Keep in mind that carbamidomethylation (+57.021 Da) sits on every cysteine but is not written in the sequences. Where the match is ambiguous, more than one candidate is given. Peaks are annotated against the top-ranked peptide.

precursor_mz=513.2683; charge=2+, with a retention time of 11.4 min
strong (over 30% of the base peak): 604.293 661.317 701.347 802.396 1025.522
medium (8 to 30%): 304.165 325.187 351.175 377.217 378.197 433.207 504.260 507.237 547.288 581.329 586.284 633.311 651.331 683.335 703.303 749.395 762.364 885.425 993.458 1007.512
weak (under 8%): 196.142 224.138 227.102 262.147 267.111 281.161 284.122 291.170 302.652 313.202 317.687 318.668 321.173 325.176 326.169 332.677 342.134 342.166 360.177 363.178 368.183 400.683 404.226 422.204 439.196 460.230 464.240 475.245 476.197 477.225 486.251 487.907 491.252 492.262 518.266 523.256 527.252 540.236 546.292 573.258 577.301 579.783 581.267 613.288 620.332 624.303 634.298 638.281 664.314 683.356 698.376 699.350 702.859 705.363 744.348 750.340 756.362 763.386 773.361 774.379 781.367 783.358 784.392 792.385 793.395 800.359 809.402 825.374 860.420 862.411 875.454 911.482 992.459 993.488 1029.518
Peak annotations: none
Proposed peptide: not identified

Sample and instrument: Species of origin: Mus musculus. Peptides were generated by digestion with trypsin. Acquisition details: instrument Q Exactive HF, fragmentation CID.